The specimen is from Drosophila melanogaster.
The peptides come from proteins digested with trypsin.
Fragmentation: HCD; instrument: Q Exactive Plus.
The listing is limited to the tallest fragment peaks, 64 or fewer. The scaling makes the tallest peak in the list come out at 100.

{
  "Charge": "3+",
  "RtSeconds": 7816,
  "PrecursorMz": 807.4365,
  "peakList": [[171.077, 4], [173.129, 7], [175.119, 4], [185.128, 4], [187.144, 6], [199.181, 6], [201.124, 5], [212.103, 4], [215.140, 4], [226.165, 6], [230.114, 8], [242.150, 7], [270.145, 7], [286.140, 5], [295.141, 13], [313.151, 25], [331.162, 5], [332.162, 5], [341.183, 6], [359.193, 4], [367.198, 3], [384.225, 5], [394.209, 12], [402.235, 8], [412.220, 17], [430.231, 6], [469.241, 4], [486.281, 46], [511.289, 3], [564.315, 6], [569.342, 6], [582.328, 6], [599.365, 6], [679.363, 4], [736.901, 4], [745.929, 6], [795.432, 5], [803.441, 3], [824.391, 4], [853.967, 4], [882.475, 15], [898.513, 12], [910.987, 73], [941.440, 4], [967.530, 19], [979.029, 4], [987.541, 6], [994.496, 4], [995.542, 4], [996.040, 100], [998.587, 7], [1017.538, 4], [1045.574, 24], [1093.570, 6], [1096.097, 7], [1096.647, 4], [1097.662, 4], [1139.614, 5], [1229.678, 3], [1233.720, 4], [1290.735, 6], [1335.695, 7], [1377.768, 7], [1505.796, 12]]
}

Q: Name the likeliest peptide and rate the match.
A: AASTVGLGGTDLSGHVVGELLPYAK(+8), 99%

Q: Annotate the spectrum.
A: 173.129 int(TV-CO) | 201.124 int(TV) | 212.103 b3-H2O | 226.165 y2 | 230.114 b3 | 286.140 int(VGE) | 313.151 b4-H2O | 331.162 b4 | 332.162 int(PYA) | 359.193 int(ASTV) | 402.235 a5 | 412.220 b5-H2O | 430.231 b5 | 469.241 b6-H2O | 486.281 y4 | 582.328 b7-H2O | 599.365 y5 | 745.929 y14^2+ | 803.441 y15^2+ | 853.967 y16^2+ | 882.475 y17^2+ | 898.513 y8 | 910.987 y18^2+ | 967.530 y19^2+ | 996.040 y20^2+ | 1045.574 y21^2+ | 1096.097 y22^2+ | 1096.647 y10 | 1139.614 y23^2+ | 1233.720 y11 | 1290.735 y12 | 1377.768 y13